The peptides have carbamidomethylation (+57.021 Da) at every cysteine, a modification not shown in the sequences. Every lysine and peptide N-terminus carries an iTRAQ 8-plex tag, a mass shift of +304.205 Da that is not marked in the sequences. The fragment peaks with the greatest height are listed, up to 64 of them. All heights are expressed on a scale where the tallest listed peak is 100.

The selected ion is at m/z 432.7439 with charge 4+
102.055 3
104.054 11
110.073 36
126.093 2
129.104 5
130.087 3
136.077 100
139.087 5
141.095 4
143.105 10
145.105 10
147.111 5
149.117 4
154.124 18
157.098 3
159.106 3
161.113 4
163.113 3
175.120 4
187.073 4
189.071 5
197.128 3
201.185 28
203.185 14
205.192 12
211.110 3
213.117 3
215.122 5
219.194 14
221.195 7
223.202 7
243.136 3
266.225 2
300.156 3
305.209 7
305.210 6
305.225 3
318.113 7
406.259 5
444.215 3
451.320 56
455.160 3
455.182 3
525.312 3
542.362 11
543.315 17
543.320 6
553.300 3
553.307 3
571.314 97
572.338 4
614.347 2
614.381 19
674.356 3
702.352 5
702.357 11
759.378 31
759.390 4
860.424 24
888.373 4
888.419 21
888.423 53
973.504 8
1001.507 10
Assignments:
451.320 → y1
614.381 → y2
571.314 → b2
702.357 → b3
759.378 → b4
888.419 → b5
1001.507 → b6
553.307 → b2-H2O
406.259 → a1
543.320 → a2
674.356 → a3
860.424 → a5
973.504 → a6
187.073 → internal GE
189.071 → internal MG
243.136 → internal EI
300.156 → internal GEI
318.113 → internal MGE
102.055 → imm E
104.054 → imm M
110.073 → imm H
136.077 → imm Y
Sequence: EHMGEILYK
Certainty: 0.99
Modifications: only the fixed ones; Formula: C64[13C]14H126N18[15N]2O21S; Precursor mass error: -4.2 ppm; Cleavages seen: 7 of 8; Source protein: V-type proton ATPase catalytic subunit A (ATP6V1A, A0ABI7XGE4); Protein positions: 573-581; Taxon: Felis catus; Neutral mass: 1726.946 Da

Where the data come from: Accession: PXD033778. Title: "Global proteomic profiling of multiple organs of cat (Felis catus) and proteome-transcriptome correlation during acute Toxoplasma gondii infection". In terms of species, the sample is from Felis catus. Recorded for this sample: time: 7 days post-infection. Cleavage enzyme: trypsin. MS used: TripleTOF 5600.